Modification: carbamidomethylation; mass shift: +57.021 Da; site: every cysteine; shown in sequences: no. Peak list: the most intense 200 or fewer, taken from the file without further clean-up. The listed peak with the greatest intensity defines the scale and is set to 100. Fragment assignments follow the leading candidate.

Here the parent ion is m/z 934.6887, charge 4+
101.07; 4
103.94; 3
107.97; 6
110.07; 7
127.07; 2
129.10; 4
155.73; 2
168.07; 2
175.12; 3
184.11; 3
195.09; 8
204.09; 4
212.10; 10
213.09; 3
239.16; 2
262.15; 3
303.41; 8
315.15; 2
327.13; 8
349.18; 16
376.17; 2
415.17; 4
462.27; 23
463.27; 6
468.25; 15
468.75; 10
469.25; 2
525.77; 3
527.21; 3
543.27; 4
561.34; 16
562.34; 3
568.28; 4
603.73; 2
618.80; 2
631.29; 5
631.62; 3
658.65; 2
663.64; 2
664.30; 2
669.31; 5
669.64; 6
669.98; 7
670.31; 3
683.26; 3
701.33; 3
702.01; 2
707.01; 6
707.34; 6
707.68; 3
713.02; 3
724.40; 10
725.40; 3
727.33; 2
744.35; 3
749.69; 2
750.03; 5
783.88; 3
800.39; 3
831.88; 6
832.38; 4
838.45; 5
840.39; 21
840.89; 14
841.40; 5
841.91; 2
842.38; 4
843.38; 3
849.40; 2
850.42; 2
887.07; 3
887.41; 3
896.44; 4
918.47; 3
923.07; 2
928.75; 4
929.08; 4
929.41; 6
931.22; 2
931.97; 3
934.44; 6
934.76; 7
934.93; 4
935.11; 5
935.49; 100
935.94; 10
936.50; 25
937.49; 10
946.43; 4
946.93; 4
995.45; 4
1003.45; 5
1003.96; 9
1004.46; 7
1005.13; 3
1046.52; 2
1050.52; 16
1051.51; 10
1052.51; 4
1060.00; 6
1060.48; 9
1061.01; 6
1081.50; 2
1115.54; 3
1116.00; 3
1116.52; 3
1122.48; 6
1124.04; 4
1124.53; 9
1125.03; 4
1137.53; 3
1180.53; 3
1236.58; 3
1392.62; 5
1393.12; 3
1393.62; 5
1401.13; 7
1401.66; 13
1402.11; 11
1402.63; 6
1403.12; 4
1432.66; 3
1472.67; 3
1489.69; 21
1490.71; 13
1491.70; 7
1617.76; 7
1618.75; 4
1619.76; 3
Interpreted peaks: 462.27 y4, 840.39 b15 2+, 1489.69 y14, 561.34 y5, 1050.52 y9, 349.18 y3, 468.25 y8 2+, 840.89 b15 2+ iso1, 468.75 y8 2+ iso1, 724.40 y6, 212.10 int. NP, 1003.96 b18 2+ iso1, 195.09 b2, 327.13 int. NPD, 110.07 H immonium, 1617.76 y15, 1004.46 b18 2+ iso2, 1401.13 b26 2+, 1060.00 b19 2+, 463.27 y4 iso1, 707.01 b19 3+, 707.34 b19 3+ iso1, 831.88 b15-NH3 2+, 841.40 b15 2+ iso2, 750.03 b20 3+ iso1, 838.45 y7, 631.29 b17 3+, 1003.45 b18 2+, 669.31 b12 2+, 1393.62 b26-NH3 2+ iso2, 1392.62 b26-NH3 2+, 832.38 b15-NH3 2+ iso1, 842.38 b8, 1124.04 b20 2+, 415.17 b4, 101.07 Q immonium, 543.27 b5, 946.43 b17 2+, 946.93 b17 2+ iso1, 568.28 int. PDNLQ, 707.68 b19 3+ iso2, 562.34 y5 iso1, 262.15 y2, 1236.58 b11, 1393.12 b26-NH3 2+ iso1, 175.12 y1, 918.47 y8-NH3, 1432.66 y13, 1472.67 y14-NH3, 213.09 int. PD, 843.38 b8 iso1, 631.62 b17 3+ iso1, 800.39 y15-H2O 2+, 184.11 int. NP-CO, 725.40 y6 iso1, 525.77 y9 2+, 749.69 b20 3+, 469.25 y8 2+ iso2, 618.80 b11 2+
Rank 1: HGGYKPSDEHKTDLNPDNLQGGD[Dehydrated]DLDPNYVLSSR
Est. probability: 45%
Alternatives: HGGYKPSDEHKTDLNPDNLQGGDD[Dehydrated]LDPNYVLSSR - 45%; none of these - 10%
The fragments leave the site open.
From protein: Creatine kinase B-type (CKB, P12277)
Residues: 97-130
Precursor neutral mass: 3734.726 Da

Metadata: Sample source (organism): Homo sapiens. Conditions of this sample: material: brain tissue; clinical group: idiopathic Parkinson's disease. The protease used was trypsin. Instrument: Q Exactive HF, HCD.